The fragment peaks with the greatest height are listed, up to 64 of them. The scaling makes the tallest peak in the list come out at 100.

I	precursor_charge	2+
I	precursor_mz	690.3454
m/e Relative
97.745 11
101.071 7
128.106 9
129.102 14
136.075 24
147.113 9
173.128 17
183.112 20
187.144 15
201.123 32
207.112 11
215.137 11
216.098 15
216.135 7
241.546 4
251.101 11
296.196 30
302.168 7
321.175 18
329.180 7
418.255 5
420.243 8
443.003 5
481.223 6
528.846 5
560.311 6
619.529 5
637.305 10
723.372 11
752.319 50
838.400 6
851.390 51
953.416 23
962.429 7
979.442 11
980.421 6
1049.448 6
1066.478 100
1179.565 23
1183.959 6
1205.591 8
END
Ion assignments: imm(Q) at 101.071, y1-18 at 129.102, y1 at 147.113, a2 at 173.128, b2-18 at 183.112, internal TI-28 at 187.144, b2 at 201.123, internal TI at 215.137, internal SQ at 216.098, y2-18 at 216.135, b3-18 at 296.196, internal TIS at 302.168, y3 at 321.175, internal ISQ at 329.180, y4 at 420.243, y9-18^2 at 481.223, y7 at 752.319, y8 at 851.390, y9-17 at 962.429, y9 at 979.442, y10-17 at 1049.448, y10 at 1066.478, y11 at 1179.565
Proposed sequence: VTISQVS(+27.99)GC(+57.02)VSSK (highly likely, 90%)
Mods: formylation on S7 and carbamidomethylation on C9
Calculated monoisotopic mass: 1378.6762 Da
Error: +0.0 ppm
Backbone bonds with an ion: 8 of 12
From protein: SprC (sprC, A1E5U3)
Protein's organism: Flavobacterium johnsoniae
Precursor neutral mass: 1378.676 Da
Order not fixed by the main ion series: V1-T2, S7-C9

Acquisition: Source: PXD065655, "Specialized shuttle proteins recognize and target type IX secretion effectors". Source species: Flavobacterium johnsoniae. The study asks which PorP/SprF-like shuttle proteins recognize Type B C-terminal domains (CTDs) of type IX secretion substrates in Flavobacterium johnsoniae. Strains producing sfGFP fused to various CTDs, or periplasmic sfGFP as a control, were cross-linked and anti-GFP pull-downs were analysed by label-free quantitative proteomics, with three biological replicates each injected three times. Conditions of this sample: strain: CJ1827 (streptomycin-resistant derivative of ATCC 17061); material: cell lysate; medium: Casitone Yeast Extract (CYE); extract: anti-GFP co-immunoprecipitation after DSSO cross-linking. Proteins were proteolysed with trypsin. Instrument: Q Exactive Plus. Processing: isotope clusters collapsed and converted to charge 1; other peaks left as measured.